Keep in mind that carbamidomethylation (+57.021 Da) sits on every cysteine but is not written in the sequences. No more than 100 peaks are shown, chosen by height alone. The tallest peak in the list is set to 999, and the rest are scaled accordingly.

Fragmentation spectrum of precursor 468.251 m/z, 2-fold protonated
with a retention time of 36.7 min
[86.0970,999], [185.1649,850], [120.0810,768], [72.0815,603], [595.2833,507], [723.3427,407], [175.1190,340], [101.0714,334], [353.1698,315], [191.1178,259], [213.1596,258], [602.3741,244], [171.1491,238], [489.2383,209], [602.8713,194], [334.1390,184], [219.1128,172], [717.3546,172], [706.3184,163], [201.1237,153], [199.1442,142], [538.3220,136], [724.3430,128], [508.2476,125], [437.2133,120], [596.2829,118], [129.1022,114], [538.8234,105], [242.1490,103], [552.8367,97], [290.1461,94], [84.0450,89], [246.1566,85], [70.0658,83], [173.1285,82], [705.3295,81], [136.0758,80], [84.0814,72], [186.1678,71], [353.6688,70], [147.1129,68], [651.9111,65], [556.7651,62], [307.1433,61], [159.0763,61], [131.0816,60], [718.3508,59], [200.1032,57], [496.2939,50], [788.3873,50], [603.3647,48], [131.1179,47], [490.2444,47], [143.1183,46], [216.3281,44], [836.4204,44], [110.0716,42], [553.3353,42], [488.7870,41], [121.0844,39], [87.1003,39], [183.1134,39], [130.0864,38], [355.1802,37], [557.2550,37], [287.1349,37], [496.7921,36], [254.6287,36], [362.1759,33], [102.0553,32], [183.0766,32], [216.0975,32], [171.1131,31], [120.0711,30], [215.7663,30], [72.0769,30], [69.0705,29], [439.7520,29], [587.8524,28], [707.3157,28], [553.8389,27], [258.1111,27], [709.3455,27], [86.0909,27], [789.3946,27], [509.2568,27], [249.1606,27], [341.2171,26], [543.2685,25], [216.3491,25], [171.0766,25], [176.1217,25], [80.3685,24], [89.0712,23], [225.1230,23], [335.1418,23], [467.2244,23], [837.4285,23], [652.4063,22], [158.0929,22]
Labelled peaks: 175.1190 = y1, 290.1461 = y2, 437.2133 = y3, 508.2476 = y4, 254.6287 = y4²⁺, 595.2833 = y5, 723.3427 = y6, 362.1759 = y6²⁺, 836.4204 = y7, 213.1596 = b2, 341.2171 = b3, 158.0929 = y1-NH3, 705.3295 = y6-H2O, 706.3184 = y6-NH3, 353.1698 = y6-H2O²⁺, 185.1649 = a2, 131.0816 = internal-SA-CO, 159.0763 = internal-SA, 191.1178 = internal-AF-CO, 216.0975 = internal-QS, 219.1128 = internal-AF, 242.1490 = internal-LQ, 287.1349 = internal-QSA, 334.1390 = internal-AFD, 72.0815 = V immonium, 84.0450 = Q-NH3 immonium, 86.0970 = L/I immonium, 101.0714 = Q immonium, 120.0810 = F immonium, 87.1003 = L/I immonium M+1, 121.0844 = F immonium M+1, 176.1217 = y1 M+1, 186.1678 = a2 M+1, 335.1418 = internal-AFD M+1, 353.6688 = y6-H2O²⁺ M+1, 596.2829 = y5 M+1, 707.3157 = y6-NH3 M+1, 724.3430 = y6 M+1, 837.4285 = y7 M+1
Ranked matches:
1. VLQSAFDR (prob. 99%)
Calculated mass: 934.4872 Da
Bond coverage: 7 of 7
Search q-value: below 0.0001
Protein: Microtubule-associated protein EB1 (Esi_0107_0056, D7FHD5)
Protein's organism: Ectocarpus siliculosus
Stretches of unproven order: none

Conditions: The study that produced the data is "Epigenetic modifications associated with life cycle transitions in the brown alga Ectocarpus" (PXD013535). Source species: Ectocarpus siliculosus. Experimental condition: strain: Ec32; material: histones from isolated nuclei; extract: acid-extracted histones, SDS-PAGE gel band, protease digest. Protease for the digest: trypsin. Mass spectrometer Q Exactive HF-X, fragmentation HCD.